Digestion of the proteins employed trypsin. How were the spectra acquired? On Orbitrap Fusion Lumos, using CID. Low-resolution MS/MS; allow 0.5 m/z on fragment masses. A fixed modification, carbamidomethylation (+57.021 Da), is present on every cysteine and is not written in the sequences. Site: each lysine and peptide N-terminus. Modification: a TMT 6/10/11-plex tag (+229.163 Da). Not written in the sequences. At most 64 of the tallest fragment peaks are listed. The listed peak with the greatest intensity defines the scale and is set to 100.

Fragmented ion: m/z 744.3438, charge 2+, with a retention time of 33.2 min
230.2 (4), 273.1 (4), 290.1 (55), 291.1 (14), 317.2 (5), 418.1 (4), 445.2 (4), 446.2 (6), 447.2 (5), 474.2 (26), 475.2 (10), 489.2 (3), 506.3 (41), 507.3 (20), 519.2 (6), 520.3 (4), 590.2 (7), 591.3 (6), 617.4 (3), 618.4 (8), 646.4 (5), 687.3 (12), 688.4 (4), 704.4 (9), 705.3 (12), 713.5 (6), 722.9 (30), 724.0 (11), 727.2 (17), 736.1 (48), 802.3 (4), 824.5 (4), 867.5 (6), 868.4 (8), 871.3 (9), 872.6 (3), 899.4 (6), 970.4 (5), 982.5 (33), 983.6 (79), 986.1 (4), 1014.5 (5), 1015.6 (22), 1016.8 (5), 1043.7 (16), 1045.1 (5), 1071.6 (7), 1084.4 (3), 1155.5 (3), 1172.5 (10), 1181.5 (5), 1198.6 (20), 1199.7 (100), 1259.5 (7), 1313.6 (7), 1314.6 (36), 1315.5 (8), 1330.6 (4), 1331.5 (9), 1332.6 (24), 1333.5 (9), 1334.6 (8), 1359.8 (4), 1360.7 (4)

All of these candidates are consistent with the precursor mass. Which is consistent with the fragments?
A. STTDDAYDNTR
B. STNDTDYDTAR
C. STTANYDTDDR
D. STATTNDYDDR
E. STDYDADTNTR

The answer is C.

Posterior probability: 0.99
Peak assignments: 273.1 y2-17 | 290.1 y2 | 317.2 b1 | 418.1 b2 | 489.2 y4-17 | 506.3 y4 | 519.2 b3 | 590.2 b4 | 687.3 b5-17 | 688.4 b5-17 iso1 | 704.4 b5 | 867.5 b6 | 982.5 b7 | 1181.5 b9-17 | 1198.6 b9 | 1313.6 b10